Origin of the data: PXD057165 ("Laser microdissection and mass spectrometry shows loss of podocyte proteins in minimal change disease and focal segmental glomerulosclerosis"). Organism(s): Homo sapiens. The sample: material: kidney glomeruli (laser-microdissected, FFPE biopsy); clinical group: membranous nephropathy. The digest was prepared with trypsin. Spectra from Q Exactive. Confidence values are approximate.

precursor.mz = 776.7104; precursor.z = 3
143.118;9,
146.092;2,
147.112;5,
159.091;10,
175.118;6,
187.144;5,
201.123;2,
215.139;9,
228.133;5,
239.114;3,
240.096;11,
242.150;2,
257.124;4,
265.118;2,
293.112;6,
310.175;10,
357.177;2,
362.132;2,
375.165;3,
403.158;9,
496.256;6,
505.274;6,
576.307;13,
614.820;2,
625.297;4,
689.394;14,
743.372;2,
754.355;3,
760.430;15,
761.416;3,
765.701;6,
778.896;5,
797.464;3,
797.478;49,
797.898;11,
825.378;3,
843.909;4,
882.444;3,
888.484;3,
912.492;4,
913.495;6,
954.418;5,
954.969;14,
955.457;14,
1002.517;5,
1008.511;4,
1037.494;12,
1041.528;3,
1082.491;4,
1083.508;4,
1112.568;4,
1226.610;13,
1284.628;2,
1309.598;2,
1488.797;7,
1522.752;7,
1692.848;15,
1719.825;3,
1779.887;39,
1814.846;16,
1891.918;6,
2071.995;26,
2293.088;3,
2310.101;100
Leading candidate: QQYESVAAK[Methyl]NLQEAEEWYK (0.85)
Modifications: methylation on K9 | Theoretical neutral mass: 2327.1070 Da | Precursor mass error: +1.0 ppm | Matched intensity: 36% | Protein match: Vimentin (VIM, P08670) | Location: 274-292 | Species: Homo sapiens | Precursor neutral mass: 2327.109 Da | Order not shown by the fragments: V6-A7, A8-K9, N10-Q12, A14-E15
Peak labels:
143.118;9 ?,
146.092;2 ?,
147.112;5 y1,
159.091;10 immonium W,
175.118;6 ?,
187.144;5 ?,
201.123;2 ?,
215.139;9 ?,
228.133;5 ?,
239.114;3 b2-H2O,
240.096;11 b2-NH3,
242.150;2 int(VAA),
257.124;4 b2,
265.118;2 ?,
293.112;6 ?,
310.175;10 y2,
357.177;2 ?,
362.132;2 ?,
375.165;3 ?,
403.158;9 b3-NH3,
496.256;6 y3,
505.274;6 ?,
576.307;13 ?,
614.820;2 b11-H2O++,
625.297;4 y4,
689.394;14 ?,
743.372;2 b13-H2O++,
754.355;3 ?,
760.430;15 ?,
761.416;3 ?,
765.701;6 ?,
778.896;5 b14-H2O++,
797.464;3 ?,
797.478;49 ?,
797.898;11 ?,
825.378;3 y6,
843.909;4 b15-NH3++,
882.444;3 ?,
888.484;3 ?,
912.492;4 ?,
913.495;6 ?,
954.418;5 y7,
954.969;14 y16++,
955.457;14 ?,
1002.517;5 ?,
1008.511;4 ?,
1037.494;12 ?,
1041.528;3 ?,
1082.491;4 ?,
1083.508;4 ?,
1112.568;4 ?,
1226.610;13 ?,
1284.628;2 ?,
1309.598;2 y10,
1488.797;7 ?,
1522.752;7 y12,
1692.848;15 y14,
1719.825;3 ?,
1779.887;39 y15,
1814.846;16 b16-H2O,
1891.918;6 y16-NH3,
2071.995;26 y17,
2293.088;3 ?,
2310.101;100 ?